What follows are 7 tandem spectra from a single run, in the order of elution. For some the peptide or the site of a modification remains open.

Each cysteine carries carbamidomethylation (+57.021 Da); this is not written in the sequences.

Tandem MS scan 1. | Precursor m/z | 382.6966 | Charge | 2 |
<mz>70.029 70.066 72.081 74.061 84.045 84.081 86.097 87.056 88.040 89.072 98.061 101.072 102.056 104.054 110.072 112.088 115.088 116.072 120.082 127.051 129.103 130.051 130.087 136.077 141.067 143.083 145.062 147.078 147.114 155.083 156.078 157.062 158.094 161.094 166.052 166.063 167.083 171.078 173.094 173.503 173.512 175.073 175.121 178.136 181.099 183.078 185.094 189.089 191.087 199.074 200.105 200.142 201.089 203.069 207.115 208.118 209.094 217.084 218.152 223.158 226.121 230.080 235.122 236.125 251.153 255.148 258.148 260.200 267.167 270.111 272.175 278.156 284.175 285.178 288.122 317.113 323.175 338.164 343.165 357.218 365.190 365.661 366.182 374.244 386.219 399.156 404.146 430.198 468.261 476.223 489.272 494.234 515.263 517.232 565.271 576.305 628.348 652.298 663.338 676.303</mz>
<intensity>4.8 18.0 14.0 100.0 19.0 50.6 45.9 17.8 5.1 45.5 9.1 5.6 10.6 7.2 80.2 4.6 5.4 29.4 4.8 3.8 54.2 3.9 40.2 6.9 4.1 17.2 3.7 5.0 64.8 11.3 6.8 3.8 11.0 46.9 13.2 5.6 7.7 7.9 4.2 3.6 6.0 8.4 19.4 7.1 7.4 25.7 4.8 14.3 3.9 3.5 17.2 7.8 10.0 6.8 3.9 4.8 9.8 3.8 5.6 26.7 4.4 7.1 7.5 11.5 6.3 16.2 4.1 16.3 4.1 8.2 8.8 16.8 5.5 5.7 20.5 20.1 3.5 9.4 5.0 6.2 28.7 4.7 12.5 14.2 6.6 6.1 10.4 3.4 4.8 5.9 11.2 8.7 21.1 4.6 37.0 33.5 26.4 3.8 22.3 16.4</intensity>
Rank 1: TSSDNLK
Match confidence: 0.99
Also possible: n/a
Modified residues: none; Elemental formula: C30H53N9O14; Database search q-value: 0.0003; From protein: Glucan 1,3-beta-glucosidase (BGL2, P15703)
Peak annotations: 74.061 [a1], 84.081 [imm(K-NH3)], 86.097 [imm(L/I)], 87.056 [imm(N)], 88.040 [imm(D)], 129.103 [y1-H2O], 130.087 [y1-NH3], 147.114 [y1], 161.094 [a2], 171.078 [b2-H2O], 189.089 [b2], 260.200 [y2], 317.113 [internal SDN], 343.165 [internal DNL], 357.218 [y3-NH3], 374.244 [y3], 404.146 [internal SSDN], 430.198 [internal SDNL], 489.272 [y4], 576.305 [y5], 663.338 [y6]

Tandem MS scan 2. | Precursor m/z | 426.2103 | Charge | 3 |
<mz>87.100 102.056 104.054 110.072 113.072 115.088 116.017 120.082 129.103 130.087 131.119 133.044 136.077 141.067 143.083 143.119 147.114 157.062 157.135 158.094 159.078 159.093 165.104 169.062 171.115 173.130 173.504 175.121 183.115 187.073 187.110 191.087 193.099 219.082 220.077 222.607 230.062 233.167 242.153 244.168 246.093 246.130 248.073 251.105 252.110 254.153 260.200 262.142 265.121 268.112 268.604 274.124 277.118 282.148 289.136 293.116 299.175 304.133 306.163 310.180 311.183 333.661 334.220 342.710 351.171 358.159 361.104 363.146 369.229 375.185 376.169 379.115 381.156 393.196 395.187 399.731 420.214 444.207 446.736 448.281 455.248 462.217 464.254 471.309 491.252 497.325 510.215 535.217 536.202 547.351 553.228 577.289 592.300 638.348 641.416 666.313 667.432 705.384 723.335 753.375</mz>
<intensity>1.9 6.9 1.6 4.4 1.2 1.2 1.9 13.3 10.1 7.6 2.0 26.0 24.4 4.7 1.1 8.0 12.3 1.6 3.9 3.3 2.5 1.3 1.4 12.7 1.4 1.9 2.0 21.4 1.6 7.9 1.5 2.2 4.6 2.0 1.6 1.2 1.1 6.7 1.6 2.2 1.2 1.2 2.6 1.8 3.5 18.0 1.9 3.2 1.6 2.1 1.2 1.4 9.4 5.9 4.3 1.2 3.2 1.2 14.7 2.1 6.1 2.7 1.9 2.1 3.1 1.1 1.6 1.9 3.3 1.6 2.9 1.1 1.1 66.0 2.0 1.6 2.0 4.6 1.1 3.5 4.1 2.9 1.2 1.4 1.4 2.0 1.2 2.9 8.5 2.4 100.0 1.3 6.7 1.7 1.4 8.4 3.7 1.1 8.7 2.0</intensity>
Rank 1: EGYENHVSTLK
Match confidence: 0.90
Also possible: n/a
Modified residues: none; Elemental formula: C55H85N15O20; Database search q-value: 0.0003; From protein: Anthranilate synthase component 1 (TRP2, P00899)
Peak annotations: 102.056 [a1], 110.072 [imm(H)], 129.103 [y1-H2O], 130.087 [y1-NH3], 136.077 [imm(Y)], 147.114 [y1], 159.078 [a2], 169.062 [b2-H2O], 187.073 [b2], 260.200 [y2], 342.710 [y6 2+], 399.731 [y7 2+], 420.214 [precursor-H2O 3+], 448.281 [y4], 455.248 [y8-H2O 2+], 464.254 [y8 2+], 547.351 [y5]

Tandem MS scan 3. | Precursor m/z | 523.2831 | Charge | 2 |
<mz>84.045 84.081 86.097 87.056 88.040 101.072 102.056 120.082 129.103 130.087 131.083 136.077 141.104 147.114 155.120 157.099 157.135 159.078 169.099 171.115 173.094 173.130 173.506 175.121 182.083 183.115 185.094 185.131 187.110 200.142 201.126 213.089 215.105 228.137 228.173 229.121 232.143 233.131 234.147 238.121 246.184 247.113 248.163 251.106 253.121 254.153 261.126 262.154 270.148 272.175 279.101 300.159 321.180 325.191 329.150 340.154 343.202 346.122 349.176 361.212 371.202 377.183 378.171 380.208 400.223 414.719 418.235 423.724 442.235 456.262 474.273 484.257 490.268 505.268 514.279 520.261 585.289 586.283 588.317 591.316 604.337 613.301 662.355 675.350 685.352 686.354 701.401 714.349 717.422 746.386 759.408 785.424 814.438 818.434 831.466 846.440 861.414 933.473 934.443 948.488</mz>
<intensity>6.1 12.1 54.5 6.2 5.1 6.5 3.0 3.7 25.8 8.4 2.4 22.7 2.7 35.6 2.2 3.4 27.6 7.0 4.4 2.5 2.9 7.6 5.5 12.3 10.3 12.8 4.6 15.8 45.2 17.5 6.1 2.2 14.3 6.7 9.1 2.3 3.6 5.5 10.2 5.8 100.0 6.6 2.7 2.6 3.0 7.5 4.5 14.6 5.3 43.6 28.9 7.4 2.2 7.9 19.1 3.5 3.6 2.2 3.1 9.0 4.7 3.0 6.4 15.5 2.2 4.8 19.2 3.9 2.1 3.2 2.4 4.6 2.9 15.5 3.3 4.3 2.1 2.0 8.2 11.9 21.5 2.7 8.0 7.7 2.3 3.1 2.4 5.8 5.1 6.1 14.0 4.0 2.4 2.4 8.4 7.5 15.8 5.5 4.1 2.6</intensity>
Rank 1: DVNIVSPSSK
Match confidence: 0.99
Also possible: n/a
Modified residues: none; Elemental formula: C44H76N12O17; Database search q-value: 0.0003; From protein: Cell wall synthesis protein KRE9 (KRE9, P39005)
Peak annotations: 84.081 [imm(K-NH3)], 86.097 [imm(L/I)], 87.056 [imm(N)], 88.040 [a1], 129.103 [y1-H2O], 130.087 [y1-NH3], 147.114 [y1], 187.110 [a2], 215.105 [b2], 234.147 [y2], 321.180 [y3], 329.150 [b3], 400.223 [y4-H2O], 418.235 [y4], 442.235 [b4], 505.268 [y5], 514.279 [precursor-H2O 2+], 604.337 [y6], 717.422 [y7], 814.438 [y8-NH3], 831.466 [y8]

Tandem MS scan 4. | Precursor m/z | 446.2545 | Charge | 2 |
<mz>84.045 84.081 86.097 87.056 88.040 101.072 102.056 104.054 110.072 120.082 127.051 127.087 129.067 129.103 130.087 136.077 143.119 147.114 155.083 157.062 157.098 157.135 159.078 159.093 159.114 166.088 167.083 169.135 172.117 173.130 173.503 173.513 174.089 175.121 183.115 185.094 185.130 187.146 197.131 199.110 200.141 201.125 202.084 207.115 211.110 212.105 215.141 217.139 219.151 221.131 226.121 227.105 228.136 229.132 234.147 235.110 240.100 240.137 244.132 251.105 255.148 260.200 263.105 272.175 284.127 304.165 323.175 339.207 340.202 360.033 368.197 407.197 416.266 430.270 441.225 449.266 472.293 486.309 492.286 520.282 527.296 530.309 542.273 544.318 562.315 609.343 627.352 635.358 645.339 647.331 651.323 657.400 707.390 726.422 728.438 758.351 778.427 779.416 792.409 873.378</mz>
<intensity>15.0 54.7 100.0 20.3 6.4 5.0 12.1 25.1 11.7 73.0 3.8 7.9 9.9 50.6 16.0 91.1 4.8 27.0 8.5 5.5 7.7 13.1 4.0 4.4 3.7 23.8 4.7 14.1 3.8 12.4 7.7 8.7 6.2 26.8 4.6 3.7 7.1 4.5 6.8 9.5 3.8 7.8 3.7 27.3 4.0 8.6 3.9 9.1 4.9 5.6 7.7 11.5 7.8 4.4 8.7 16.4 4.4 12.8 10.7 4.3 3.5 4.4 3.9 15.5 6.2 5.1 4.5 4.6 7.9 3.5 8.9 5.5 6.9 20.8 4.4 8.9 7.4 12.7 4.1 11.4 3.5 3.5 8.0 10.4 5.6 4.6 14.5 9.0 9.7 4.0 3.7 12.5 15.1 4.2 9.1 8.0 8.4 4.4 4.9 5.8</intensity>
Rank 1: YALNPVSK
Match confidence: 0.90
Also possible: n/a
Modified residues: none; Elemental formula: C41H66N10O12; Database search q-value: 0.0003; From protein: Multifunctional protein URA2 (URA2, P07259)
Peak annotations: 84.081 [imm(K-NH3)], 86.097 [imm(L/I)], 87.056 [imm(N)], 129.103 [y1-H2O], 130.087 [y1-NH3], 136.077 [imm(Y)], 147.114 [y1], 207.115 [a2], 234.147 [y2], 235.110 [b2], 430.270 [y4], 544.318 [y5], 657.400 [y6], 728.438 [y7]

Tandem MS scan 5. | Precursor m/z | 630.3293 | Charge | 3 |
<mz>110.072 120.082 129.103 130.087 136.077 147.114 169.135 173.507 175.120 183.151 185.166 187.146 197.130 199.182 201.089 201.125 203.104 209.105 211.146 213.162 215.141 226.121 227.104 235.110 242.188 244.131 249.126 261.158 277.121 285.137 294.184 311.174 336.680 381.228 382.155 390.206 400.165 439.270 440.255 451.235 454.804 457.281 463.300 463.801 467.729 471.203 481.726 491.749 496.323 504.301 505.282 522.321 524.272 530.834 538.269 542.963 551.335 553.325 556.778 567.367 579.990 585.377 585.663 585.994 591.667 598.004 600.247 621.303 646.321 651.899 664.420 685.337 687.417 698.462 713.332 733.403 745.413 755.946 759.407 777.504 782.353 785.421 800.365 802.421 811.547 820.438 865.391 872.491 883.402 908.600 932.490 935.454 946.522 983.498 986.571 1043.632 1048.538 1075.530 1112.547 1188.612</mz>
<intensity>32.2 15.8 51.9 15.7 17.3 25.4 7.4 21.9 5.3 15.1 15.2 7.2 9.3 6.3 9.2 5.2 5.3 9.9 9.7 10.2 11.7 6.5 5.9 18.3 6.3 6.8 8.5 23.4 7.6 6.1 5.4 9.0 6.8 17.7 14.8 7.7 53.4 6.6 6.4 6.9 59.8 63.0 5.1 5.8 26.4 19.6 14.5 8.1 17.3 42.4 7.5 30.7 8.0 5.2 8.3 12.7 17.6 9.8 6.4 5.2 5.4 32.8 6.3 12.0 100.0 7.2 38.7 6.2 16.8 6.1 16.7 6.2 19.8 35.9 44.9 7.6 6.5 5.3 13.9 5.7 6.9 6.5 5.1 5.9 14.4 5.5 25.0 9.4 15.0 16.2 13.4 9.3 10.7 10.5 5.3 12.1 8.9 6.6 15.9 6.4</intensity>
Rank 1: DFHAELST[+79.9663]PLLKPVNK
Match confidence: 0.99
Also possible: n/a
Modified residues: phosphorylation on T8; Elemental formula: C83H134N21O27P; From protein: Homocitrate synthase, mitochondrial (LYS21, Q12122)
Peak annotations: 110.072 [imm(H)], 120.082 [imm(F)], 129.103 [y1-H2O], 130.087 [y1-NH3], 147.114 [y1], 235.110 [a2], 244.131 [y2-NH3], 261.158 [y2], 311.174 [internal PVN], 382.155 [b3-H2O], 400.165 [b3], 439.270 [y4-H2O], 440.255 [y4-NH3], 451.235 [internal HAEL], 454.804 [y8 2+], 457.281 [y4], 471.203 [b4], 496.323 [y9-H3PO4 2+], 542.963 [y14 3+], 585.377 [y5], 600.247 [b5], 685.337 [a6], 698.462 [y6], 713.332 [b6], 745.413 [y13 2+], 782.353 [b7-H2O], 800.365 [b7], 811.547 [y7], 883.402 [b8-H3PO4], 908.600 [y8]

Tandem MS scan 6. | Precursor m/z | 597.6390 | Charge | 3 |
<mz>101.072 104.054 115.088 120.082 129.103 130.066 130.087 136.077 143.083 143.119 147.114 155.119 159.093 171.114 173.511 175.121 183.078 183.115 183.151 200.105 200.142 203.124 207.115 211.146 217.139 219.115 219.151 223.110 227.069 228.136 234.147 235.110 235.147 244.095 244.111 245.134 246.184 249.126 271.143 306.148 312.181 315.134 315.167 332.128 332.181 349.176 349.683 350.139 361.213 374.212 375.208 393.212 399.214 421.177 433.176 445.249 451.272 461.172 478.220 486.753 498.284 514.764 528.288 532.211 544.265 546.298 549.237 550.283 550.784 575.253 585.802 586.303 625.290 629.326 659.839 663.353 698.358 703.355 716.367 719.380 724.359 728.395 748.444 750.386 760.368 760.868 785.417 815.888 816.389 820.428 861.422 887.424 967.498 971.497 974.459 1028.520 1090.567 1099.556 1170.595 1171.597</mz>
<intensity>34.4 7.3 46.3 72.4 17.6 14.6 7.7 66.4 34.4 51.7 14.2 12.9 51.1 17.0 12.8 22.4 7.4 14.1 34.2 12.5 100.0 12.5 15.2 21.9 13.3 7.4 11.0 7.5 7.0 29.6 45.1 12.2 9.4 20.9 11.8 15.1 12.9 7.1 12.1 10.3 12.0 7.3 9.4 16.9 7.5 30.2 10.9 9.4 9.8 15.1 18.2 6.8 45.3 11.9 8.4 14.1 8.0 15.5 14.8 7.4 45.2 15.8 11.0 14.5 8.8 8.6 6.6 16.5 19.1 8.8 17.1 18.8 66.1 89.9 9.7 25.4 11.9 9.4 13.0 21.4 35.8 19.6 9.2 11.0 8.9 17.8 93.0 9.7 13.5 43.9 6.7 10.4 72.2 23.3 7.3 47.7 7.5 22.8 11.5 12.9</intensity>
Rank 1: AVPIYATTSYVFEN[+0.9840]SK
Match confidence: 0.99
Also possible: n/a
Modified residues: deamidation on N14; Elemental formula: C83H123N17O27; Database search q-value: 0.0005; From protein: Homocysteine/cysteine synthase (MET17, P06106)
Peak annotations: 120.082 [imm(F)], 129.103 [y1-H2O], 130.087 [y1-NH3], 136.077 [imm(Y)], 143.119 [a2], 147.114 [y1], 171.114 [b2], 234.147 [y2], 349.176 [y3], 374.212 [internal PIY], 445.249 [internal PIYA], 478.220 [y4], 546.298 [internal PIYAT], 625.290 [y5], 724.359 [y6], 887.424 [y7], 974.459 [y8]

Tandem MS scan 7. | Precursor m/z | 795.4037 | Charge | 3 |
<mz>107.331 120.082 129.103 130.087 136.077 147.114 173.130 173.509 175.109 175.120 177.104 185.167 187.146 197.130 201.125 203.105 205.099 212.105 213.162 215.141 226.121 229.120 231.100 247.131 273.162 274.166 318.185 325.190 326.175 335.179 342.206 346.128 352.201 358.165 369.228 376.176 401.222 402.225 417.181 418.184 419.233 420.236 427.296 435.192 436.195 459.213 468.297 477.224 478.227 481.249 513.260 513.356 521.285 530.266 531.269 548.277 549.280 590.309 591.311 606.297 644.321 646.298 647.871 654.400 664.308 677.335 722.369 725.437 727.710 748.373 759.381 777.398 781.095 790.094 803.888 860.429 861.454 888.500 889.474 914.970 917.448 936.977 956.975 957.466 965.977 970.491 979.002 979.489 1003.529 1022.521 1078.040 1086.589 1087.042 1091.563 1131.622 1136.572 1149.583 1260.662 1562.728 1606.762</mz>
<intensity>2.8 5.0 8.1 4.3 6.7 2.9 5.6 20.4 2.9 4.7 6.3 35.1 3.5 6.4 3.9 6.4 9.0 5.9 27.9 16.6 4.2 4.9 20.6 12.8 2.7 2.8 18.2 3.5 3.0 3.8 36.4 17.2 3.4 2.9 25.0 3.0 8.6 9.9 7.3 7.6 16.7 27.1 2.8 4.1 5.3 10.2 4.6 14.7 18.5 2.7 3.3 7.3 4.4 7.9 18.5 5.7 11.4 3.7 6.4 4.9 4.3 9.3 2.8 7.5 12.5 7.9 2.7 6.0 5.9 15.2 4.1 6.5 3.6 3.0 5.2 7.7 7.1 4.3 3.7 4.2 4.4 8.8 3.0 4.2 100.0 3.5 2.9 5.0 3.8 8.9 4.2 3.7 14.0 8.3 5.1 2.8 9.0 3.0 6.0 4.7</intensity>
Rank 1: not identified

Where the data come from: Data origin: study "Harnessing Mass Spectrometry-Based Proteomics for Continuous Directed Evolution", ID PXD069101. The material is from Saccharomyces cerevisiae. Yeast OrthoRep populations carrying the Arabidopsis methionine synthases AtMS1 or AtMS2 were continuously evolved under rising selenomethionine in methionine-free medium. Label-free untargeted proteomics compared evolved with unevolved (starter) populations of each enzyme to assess target enzyme abundance and host methionine metabolic adaptation. Sample conditions: method: nano C18 LC, Orbitrap Fusion DDA, label-free. The sample was digested using trypsin. The fragments were produced by HCD.